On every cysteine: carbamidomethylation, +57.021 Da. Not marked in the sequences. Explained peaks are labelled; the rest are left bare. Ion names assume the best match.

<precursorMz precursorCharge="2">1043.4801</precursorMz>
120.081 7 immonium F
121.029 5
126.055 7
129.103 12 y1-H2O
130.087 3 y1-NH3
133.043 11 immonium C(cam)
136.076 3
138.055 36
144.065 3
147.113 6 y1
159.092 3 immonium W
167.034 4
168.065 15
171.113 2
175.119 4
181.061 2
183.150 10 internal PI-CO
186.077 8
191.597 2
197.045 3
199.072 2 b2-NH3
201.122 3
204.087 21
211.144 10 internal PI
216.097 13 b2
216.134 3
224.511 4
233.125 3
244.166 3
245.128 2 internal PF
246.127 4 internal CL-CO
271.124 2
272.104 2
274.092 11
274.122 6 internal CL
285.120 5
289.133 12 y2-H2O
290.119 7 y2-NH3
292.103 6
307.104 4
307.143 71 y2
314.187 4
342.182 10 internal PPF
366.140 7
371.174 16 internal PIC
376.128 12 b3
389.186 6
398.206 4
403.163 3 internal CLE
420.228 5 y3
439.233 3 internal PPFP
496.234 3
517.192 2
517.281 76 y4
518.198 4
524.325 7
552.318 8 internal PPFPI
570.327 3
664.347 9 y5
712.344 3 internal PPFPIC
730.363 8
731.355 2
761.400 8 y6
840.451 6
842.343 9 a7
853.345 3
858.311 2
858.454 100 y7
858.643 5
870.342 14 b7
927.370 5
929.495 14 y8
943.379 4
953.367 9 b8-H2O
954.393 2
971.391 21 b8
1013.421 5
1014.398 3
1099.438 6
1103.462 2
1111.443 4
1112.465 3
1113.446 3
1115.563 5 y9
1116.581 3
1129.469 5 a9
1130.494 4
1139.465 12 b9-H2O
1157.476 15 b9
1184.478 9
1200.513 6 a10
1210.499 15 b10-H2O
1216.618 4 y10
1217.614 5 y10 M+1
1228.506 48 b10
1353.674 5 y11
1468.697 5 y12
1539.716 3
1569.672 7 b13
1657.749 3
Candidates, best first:
  SQCLEDHTWAPPFPICK (very strong, 99%)
Molecular formula: C93H136N24O27S2; Monoisotopic mass: 2084.9448 Da; Precursor mass error: +0.4 ppm; Backbone bonds with an ion: 14 of 16; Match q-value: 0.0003; Protein's organism: Homo sapiens; Measured neutral mass: 2084.946 Da

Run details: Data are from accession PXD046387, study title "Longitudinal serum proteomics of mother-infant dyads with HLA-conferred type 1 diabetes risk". The sample was obtained from Homo sapiens. Sample details: material: serum; clinical group: HLA-conferred type 1 diabetes risk; time: time of delivery. Enzyme used for proteolysis: trypsin. The fragmentation method was HCD, and the measurements were made on Q Exactive HF.